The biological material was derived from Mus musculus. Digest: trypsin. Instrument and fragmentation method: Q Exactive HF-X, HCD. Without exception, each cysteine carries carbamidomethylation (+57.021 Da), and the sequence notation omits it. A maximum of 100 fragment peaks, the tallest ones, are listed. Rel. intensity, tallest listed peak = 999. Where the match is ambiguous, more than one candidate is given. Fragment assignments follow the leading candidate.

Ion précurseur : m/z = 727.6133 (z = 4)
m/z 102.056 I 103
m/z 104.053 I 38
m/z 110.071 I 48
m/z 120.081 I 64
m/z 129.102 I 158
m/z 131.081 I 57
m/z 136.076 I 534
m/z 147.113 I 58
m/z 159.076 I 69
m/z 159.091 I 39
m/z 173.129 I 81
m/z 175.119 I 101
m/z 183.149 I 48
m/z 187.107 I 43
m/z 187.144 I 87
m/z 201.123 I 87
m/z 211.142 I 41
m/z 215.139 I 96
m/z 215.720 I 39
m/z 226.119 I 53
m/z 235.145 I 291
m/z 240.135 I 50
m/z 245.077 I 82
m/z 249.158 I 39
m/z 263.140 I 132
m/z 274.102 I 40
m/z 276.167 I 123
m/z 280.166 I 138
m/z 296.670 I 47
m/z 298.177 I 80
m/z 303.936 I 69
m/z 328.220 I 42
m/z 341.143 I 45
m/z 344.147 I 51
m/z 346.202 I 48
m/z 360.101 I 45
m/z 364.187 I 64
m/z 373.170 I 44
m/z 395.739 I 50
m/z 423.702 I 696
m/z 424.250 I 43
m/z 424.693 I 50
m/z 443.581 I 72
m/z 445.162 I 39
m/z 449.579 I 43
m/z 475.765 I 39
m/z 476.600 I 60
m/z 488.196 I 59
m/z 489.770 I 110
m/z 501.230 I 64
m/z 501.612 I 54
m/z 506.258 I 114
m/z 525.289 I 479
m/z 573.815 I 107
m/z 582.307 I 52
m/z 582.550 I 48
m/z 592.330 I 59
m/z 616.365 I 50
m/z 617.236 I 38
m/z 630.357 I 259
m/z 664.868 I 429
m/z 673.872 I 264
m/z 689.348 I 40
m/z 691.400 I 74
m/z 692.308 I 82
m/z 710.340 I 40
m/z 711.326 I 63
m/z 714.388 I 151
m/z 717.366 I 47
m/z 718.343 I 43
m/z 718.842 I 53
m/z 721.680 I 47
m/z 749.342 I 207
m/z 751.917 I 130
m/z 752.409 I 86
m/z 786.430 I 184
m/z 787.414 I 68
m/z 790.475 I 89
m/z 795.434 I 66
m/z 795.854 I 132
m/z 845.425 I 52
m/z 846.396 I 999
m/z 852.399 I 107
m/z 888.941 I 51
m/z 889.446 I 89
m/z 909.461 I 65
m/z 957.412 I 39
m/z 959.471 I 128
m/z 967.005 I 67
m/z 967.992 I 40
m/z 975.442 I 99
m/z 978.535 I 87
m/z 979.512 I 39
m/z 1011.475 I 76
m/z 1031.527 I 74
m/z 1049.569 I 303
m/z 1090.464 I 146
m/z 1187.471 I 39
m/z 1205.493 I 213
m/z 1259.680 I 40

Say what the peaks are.
175.12  y1
276.17  y2
506.26  y4
749.34  y7
846.40  y8
423.70  y8^2
975.44  y9
1090.46  y10
1205.49  y11
592.33  b5
296.67  b5^2
691.40  b6
346.20  b6^2
790.48  b7
395.74  b7^2
424.25  b8^2
978.54  b9
489.77  b9^2
1049.57  b10
525.29  b10^2
573.82  b11^2
630.36  b12^2
673.87  b13^2
449.58  b13^3
751.92  b15^2
501.61  b15^3
795.43  b16^2
967.01  b19^2
1031.53  b20^2
664.87  b13-H2O^2
786.43  b16-H2O^2
173.13  int. LS-CO
187.11  int. SV
201.12  int. LS
245.08  int. DE
280.17  int. PLS-H2O
298.18  int. PLS
344.15  int. LDD
360.10  int. DDE
373.17  int. GSLD
102.06  immonium E
104.05  immonium M
110.07  immonium H

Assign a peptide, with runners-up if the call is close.
1. RLGQHVVGMAPLSVGSLDDEPGGETETR: near certain

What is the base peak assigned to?
Ion y8 is the peak at m/z 846.396: the last 8 residues (PGGETETR), charge 1+.

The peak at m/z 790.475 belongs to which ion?
The ion observed at m/z 790.475 is b7. It represents the first 7 residues (RLGQHVV), charge 1+.